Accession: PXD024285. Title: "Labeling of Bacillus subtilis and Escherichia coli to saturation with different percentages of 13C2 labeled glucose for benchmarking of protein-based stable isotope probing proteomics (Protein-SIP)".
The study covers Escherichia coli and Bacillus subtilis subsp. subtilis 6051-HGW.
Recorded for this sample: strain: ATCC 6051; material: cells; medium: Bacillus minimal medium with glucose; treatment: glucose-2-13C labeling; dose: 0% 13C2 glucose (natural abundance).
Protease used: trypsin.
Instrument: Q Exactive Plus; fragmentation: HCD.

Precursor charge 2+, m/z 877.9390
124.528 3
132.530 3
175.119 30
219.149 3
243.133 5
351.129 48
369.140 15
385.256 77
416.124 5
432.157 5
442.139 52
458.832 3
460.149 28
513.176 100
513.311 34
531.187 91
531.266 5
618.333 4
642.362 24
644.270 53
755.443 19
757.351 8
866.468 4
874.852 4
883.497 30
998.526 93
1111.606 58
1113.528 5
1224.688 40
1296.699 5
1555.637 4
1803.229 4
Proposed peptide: [Gln->pyro-Glu]-QSC[Carbamidomethyl]TALIDQLEQPIR, 0.99
Modified residues: cyclisation to pyroglutamate on the N-terminus and carbamidomethylation on C3; Mass error: -2.0 ppm; Bonds covered: 10 of 14; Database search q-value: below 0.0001; Species: Bacillus subtilis; Observed mass: 1753.863 Da; Order not shown by the fragments: Q1-T4, P13-I14
Peak labels: 175.119: y1 | 243.133: LE internal | 385.256: y3 | 432.157: a4 | 442.139: b4-H2O | 460.149: b4 | 513.176: b5-H2O | 513.311: y4 | 531.187: b5 | 642.362: y5 | 644.270: b6 | 755.443: y6 | 757.351: b7 | 866.468: y7-NH3 | 883.497: y7 | 998.526: y8 | 1111.606: y9 | 1113.528: b10 | 1224.688: y10